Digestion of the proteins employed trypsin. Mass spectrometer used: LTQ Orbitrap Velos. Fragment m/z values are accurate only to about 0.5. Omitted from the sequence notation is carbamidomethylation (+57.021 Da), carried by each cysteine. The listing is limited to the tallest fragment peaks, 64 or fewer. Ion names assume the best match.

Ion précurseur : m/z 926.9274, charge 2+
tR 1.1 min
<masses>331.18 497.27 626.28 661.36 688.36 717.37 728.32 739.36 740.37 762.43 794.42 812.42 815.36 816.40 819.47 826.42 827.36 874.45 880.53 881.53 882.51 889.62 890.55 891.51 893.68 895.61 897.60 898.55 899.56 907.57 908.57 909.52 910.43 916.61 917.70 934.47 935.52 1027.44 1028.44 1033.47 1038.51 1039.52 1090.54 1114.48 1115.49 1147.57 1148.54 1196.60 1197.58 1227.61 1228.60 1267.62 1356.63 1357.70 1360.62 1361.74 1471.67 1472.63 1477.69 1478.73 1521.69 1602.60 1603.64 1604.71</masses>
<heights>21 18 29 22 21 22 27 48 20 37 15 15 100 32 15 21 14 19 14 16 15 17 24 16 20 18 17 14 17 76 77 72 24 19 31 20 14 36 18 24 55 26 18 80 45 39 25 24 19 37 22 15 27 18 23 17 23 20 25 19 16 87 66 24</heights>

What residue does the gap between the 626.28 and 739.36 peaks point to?
The match is leucine or isoleucine (L/I): gap 113.08, residue mass 113.08.

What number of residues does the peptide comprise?
Residues: 15.

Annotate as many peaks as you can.
y5 728.32, y6 815.36, y8 1027.44, y9 1114.48, y10 1227.61, y11 1356.63, y12 1471.67, y13 1602.60, b4 497.27, b5 626.28, b6 739.36, b7 826.42, b9 1038.51, b11-18 1267.62, parent-18^2 917.70, b6 isotope 740.37, y6 isotope 816.40, b7 isotope 827.36, y8 isotope 1028.44, b9 isotope 1039.52, y9 isotope 1115.49, y10 isotope 1228.60, y11 isotope 1357.70, y12 isotope 1472.63, y13 isotope 1603.64

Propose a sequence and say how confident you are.
HIMDELSVISCETYR
Probability: 99%

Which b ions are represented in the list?
b4, b5, b6, b7 and b9.